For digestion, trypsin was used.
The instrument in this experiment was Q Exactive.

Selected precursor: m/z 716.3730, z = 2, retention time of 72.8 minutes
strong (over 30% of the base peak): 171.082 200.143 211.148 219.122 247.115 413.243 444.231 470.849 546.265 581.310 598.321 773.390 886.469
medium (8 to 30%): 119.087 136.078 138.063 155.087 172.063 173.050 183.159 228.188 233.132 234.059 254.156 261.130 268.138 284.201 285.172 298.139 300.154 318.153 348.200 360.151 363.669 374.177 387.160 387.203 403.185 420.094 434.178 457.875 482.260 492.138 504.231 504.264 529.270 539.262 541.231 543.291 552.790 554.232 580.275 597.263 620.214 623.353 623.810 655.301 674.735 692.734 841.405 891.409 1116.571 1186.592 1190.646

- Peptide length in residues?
  Peptide length = 13 residues.

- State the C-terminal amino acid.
  R, arginine.

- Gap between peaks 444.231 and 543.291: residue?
  The residue matching the gap of 99.060 is valine (V), residue mass 99.068.

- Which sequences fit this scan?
  M[+15.9949]VADLIETVGPDR [secure, 99%]

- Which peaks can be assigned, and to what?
  m/z 387.203: y3
m/z 444.231: y4
m/z 543.291: y5
m/z 773.390: y7
m/z 886.469: y8
m/z 247.115: b2
m/z 318.153: b3
m/z 546.265: b5
m/z 254.156: b3-64
m/z 482.260: b5-64
m/z 219.122: a2
m/z 300.154: internal ADL
m/z 413.243: internal ADLI

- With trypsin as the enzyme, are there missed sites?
  None.

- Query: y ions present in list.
  y3, y4, y5, y7 and y8.